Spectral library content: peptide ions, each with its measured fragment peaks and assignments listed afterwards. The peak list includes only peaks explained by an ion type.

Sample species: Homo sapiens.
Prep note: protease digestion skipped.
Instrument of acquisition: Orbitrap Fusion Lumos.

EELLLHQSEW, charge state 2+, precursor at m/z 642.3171
205.0967(763) <y1>|231.0969(268) <a2>|259.0919(391) <b2>|316.1285(202) <y2-18>|354.1655(287) <b3-18>
686.2859(337) <y5>|799.3727(503) <y6>|845.4528(281) <b7-18>|912.4578(262) <y7>|932.4812(415) <b8-18>
950.4949(242) <b8>|1025.5376(446) <y8>|1061.5236(1000) <b9-18>|1079.5304(677) <b9>
P(correct): 99%

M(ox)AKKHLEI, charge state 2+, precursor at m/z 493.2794
191.0844(15) <a2>|243.1332(74) <y2-18>|261.1439(11) <y2>|475.2676(22) <b4>|511.2866(18) <y4>
594.3176(25) <b5-18>|639.3818(15) <y5>|661.4141(34) <b6-64>|697.4129(35) <a6>|725.4099(93) <b6>
767.4742(25) <y6>|790.4532(88) <b7-64>|826.4570(52) <a7>|836.4423(49) <b7-18>|854.4522(216) <b7>
985.5464(1000) <prec>
P(correct): 99%